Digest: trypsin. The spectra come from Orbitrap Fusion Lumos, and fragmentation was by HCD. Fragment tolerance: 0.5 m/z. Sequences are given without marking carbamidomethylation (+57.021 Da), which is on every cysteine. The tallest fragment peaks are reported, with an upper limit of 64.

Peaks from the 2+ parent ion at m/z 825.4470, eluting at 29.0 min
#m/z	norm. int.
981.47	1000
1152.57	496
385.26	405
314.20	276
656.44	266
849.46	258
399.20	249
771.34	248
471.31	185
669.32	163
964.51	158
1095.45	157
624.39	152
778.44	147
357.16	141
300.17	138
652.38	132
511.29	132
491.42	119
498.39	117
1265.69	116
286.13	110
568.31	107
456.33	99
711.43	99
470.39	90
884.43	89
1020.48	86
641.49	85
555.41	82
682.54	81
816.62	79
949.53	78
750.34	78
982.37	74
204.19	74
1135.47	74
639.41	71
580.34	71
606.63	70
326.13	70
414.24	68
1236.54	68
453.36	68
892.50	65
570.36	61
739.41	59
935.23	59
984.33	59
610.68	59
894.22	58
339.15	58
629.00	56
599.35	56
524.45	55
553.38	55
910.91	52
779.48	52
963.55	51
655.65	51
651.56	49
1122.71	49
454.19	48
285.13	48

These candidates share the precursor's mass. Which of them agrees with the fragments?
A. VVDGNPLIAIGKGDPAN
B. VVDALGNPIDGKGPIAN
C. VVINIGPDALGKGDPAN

B
Matched b and y ions: 4 for A, 18 for B and 2 for C.

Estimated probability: 0.99
Peak labels: 981.47 y10 | 1152.57 y12 | 385.26 b4 | 314.20 b3 | 656.44 y7 | 771.34 y8 | 471.31 y5 | 669.32 b7 | 964.51 y10-NH3 | 1095.45 y11 | 624.39 y13-H2O^2 | 357.16 a4 | 300.17 y3-NH3 | 652.38 b7-NH3 | 491.42 y10^2 | 498.39 b5 | 1265.69 y13 | 286.13 a3 | 470.39 a5 | 884.43 y9 | 555.41 b6 | 816.62 p-H2O^2 | 982.37 y10 isotope | 204.19 y2 | 639.41 y7-NH3 | 414.24 y4 | 1236.54 b13 | 599.35 y6 | 963.55 y10-H2O